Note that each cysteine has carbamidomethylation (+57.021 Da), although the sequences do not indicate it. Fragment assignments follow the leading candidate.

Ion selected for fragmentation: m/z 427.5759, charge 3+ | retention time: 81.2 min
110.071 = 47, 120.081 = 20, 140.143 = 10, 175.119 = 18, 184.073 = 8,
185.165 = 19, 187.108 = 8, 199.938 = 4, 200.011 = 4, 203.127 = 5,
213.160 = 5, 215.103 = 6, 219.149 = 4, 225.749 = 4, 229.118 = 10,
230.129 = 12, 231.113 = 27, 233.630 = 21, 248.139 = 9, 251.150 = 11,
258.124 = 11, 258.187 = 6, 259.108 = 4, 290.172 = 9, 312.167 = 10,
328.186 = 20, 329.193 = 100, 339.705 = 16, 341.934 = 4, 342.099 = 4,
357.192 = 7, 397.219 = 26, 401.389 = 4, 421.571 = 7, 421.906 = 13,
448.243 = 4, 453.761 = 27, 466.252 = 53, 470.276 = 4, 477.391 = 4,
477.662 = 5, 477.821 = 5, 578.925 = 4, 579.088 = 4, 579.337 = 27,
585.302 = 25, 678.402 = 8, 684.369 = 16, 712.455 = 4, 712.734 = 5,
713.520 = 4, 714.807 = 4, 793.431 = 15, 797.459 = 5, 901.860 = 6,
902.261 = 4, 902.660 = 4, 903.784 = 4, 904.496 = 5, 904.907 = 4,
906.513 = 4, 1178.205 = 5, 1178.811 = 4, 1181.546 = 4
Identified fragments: 175.119 is y1 +R, 329.193 is y3 +PG, 466.252 is y4 +H, 233.630 is y4^2+, 579.337 is y5 +L, 290.172 is y5^2+, 678.402 is y6 +V, 339.705 is y6^2+, 793.431 is y7 +D, 397.219 is y7^2+, 906.513 is y8 +L, 453.761 is y8^2+, 312.167 is y3-17, 448.243 is y4-18, 258.124 is b2-18, 259.108 is b2-17, 357.192 is b3-18, 470.276 is b4-18, 585.302 is b5-18, 684.369 is b6-18, 797.459 is b7-18, 248.139 is a2, 421.571 is prec-18^3+, 185.165 is VL-28 internal, 187.108 is DV-28 internal, 213.160 is VL internal, 215.103 is DV internal, 229.118 is LD internal, 251.150 is LH internal, 328.186 is VLD internal, 110.071 is immonium H, 120.081 is immonium F
ID: QFVLDVLHPGR
Probability correct: 99%
Molecular formula: C59H93N17O15; Calculated mass: 1279.7037 Da; Explained intensity: 75%; Bond coverage: 7 of 10; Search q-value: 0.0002; Organism: Phaffia rhodozyma

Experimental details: The sample was obtained from Phaffia rhodozyma. Sample details: strain: CBS 6938; material: cells; time: 12 h culture; extract: K-ε-GG ubiquitin remnant peptide enrichment. Enzyme used for proteolysis: trypsin. Fragmentation: HCD; instrument: Q Exactive HF-X.